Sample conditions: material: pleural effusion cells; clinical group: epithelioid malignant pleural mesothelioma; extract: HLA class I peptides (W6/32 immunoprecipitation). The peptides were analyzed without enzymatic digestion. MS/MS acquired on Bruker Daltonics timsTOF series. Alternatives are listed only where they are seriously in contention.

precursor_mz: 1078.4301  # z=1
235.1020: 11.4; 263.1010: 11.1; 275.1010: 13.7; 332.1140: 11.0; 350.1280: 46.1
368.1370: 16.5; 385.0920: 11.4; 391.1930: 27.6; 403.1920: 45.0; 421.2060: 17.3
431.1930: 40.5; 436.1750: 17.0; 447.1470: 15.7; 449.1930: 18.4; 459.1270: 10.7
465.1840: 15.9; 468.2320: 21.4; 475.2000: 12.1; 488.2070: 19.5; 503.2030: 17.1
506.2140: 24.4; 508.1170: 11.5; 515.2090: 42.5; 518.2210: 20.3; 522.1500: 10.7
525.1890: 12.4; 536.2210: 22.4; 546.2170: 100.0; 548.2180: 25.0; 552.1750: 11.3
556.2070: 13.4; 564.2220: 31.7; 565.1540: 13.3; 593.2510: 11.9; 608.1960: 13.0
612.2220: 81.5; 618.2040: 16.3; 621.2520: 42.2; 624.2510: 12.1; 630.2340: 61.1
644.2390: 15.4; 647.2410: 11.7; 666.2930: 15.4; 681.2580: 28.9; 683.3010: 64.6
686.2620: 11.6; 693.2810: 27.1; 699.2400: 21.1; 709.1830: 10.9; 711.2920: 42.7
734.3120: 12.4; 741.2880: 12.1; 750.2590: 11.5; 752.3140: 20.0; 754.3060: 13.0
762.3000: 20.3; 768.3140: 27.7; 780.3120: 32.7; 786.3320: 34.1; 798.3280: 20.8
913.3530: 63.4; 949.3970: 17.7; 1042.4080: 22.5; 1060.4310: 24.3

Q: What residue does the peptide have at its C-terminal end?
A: Phenylalanine (F)

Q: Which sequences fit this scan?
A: EYGVDFSDF - high, 99%

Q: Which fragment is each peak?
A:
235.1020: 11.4 int. FS; 263.1010: 11.1 y2-H2O; 275.1010: 13.7 ?; 332.1140: 11.0 ?; 350.1280: 46.1 b3
368.1370: 16.5 y3; 385.0920: 11.4 ?; 391.1930: 27.6 ?; 403.1920: 45.0 ?; 421.2060: 17.3 a4
431.1930: 40.5 b4-H2O; 436.1750: 17.0 ?; 447.1470: 15.7 ?; 449.1930: 18.4 b4; 459.1270: 10.7 ?
465.1840: 15.9 ?; 468.2320: 21.4 ?; 475.2000: 12.1 ?; 488.2070: 19.5 ?; 503.2030: 17.1 ?
506.2140: 24.4 ?; 508.1170: 11.5 ?; 515.2090: 42.5 y4; 518.2210: 20.3 ?; 522.1500: 10.7 ?
525.1890: 12.4 ?; 536.2210: 22.4 ?; 546.2170: 100.0 b5-H2O; 548.2180: 25.0 ?; 552.1750: 11.3 ?
556.2070: 13.4 ?; 564.2220: 31.7 b5; 565.1540: 13.3 ?; 593.2510: 11.9 ?; 608.1960: 13.0 ?
612.2220: 81.5 y5-H2O; 618.2040: 16.3 ?; 621.2520: 42.2 ?; 624.2510: 12.1 ?; 630.2340: 61.1 y5
644.2390: 15.4 ?; 647.2410: 11.7 ?; 666.2930: 15.4 ?; 681.2580: 28.9 ?; 683.3010: 64.6 a6
686.2620: 11.6 ?; 693.2810: 27.1 b6-H2O; 699.2400: 21.1 ?; 709.1830: 10.9 ?; 711.2920: 42.7 b6
734.3120: 12.4 ?; 741.2880: 12.1 ?; 750.2590: 11.5 ?; 752.3140: 20.0 ?; 754.3060: 13.0 ?
762.3000: 20.3 ?; 768.3140: 27.7 y7-H2O; 780.3120: 32.7 b7-H2O; 786.3320: 34.1 y7; 798.3280: 20.8 b7
913.3530: 63.4 b8; 949.3970: 17.7 y8; 1042.4080: 22.5 ?; 1060.4310: 24.3 p-H2O

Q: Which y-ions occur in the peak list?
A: y3, y4, y5, y7 and y8.

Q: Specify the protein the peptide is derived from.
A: DIS3-like exonuclease 2 (DIS3L2, Q8IYB7), residues 339 to 347.